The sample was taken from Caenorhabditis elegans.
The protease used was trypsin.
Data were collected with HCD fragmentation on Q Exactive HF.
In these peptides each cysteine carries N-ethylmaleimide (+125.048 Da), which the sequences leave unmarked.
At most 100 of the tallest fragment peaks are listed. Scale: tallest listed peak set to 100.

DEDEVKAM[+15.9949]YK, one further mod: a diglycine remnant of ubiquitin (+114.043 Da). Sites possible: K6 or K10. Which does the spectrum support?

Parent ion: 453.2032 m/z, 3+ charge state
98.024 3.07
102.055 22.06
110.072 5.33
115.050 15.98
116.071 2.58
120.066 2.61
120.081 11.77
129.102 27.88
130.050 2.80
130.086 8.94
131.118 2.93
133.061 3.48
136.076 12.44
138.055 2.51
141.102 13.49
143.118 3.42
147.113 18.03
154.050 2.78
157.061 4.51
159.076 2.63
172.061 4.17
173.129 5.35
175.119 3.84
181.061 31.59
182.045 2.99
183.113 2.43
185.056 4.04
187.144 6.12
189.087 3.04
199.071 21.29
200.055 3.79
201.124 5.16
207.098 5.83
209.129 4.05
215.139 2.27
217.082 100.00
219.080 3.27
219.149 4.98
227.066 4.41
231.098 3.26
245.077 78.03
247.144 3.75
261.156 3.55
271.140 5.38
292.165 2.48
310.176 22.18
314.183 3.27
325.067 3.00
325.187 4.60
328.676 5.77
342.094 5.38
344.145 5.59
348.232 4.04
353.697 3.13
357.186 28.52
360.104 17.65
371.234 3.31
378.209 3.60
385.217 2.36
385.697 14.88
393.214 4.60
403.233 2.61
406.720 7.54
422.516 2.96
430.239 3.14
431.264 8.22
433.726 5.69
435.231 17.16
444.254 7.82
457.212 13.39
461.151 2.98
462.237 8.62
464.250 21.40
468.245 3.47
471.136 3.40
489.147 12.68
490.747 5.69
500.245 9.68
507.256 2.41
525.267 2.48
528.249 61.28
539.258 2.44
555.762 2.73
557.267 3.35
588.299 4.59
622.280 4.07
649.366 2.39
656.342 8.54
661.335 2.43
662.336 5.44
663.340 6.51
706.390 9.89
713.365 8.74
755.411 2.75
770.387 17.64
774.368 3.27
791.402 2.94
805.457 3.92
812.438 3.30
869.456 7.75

The modification resides on K6; written in full, DEDEVK[+114.0429]AM[+15.9949]YK. When tested against y1 at 147.113, y2 at 310.176 and y4 at 528.249, the placement at K6 holds and the placement at K10 does not.

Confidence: 99%
Assignments: 147.113 (y1 +K); 310.176 (y2 +Y); 457.212 (y3 +M[+15.9949]); 528.249 (y4 +A); 770.387 (y5 +K[+114.0429]); 385.697 (y5²⁺); 869.456 (y6 +V); 435.231 (y6²⁺); 557.267 (y8²⁺ +DE); 245.077 (b2 +DE); 360.104 (b3 +D); 489.147 (b4 +E); 129.102 (y1-H2O); 130.086 (y1-NH3); 292.165 (y2-H2O); 393.214 (y3-CH4SO); 464.250 (y4-CH4SO); 706.390 (y5-CH4SO); 353.697 (y5-CH4SO²⁺); 805.457 (y6-CH4SO); 403.233 (y6-CH4SO²⁺); 490.747 (y7-H2O²⁺); 525.267 (y8-CH4SO²⁺); 227.066 (b2-H2O); 342.094 (b3-H2O); 471.136 (b4-H2O); 217.082 (a2); 461.151 (a4); 219.080 (internal AM[+15.9949]); 314.183 (internal K[+114.0429]A); 344.145 (internal DEV); 102.055 (imm E); 136.076 (imm Y)